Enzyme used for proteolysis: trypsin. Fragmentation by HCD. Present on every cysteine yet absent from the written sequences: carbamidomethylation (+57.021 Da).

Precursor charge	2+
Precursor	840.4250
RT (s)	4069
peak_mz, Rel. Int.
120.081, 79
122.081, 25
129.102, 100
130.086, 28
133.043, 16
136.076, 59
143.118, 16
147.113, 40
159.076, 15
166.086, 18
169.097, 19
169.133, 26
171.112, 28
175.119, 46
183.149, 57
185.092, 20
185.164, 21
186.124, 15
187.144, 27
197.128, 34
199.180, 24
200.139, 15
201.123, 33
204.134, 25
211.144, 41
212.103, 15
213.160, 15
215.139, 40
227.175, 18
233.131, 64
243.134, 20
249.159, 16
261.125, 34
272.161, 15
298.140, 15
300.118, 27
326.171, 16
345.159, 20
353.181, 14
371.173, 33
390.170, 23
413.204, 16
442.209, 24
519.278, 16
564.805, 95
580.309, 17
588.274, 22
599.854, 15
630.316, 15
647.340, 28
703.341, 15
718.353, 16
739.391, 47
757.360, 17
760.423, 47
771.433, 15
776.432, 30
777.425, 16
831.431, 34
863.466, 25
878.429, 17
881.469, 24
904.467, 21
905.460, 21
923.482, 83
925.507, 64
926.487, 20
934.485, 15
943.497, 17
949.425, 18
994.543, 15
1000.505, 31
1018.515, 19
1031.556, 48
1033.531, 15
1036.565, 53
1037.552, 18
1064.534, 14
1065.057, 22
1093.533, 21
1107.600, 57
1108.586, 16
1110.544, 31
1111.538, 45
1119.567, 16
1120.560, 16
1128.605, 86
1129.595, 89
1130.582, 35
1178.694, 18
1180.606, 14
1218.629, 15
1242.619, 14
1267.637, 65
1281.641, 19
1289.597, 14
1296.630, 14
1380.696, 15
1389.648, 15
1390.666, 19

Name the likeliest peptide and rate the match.
SDPLCALYIQDSLGK
Certainty: strong

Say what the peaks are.
129.102: y1-H2O+
130.086: y1-NH3+
133.043: imm(C(cam))
136.076: imm(Y)
147.113: y1+
186.124: y2-H2O+
204.134: y2+
300.118: b3+
326.171: internal-DPL
345.159: internal-LCA
371.173: internal-PLC
413.204: b4+
442.209: internal-PLCA
519.278: y5+
630.316: y6-NH3+
647.340: y6+
739.391: y13++
757.360: b7+
760.423: y7+
905.460: y8-H2O+
923.482: y8+
1036.565: y9+
1107.600: y10+
1267.637: y11+

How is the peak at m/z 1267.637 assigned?
The m/z 1267.637 peak is y11+, meaning the last 11 residues (CALYIQDSLGK), charge 1+.

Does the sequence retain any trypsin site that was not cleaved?
None present.

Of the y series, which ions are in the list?
y1, y2, y5, y6, y7, y8, y9, y10, y11 and y13.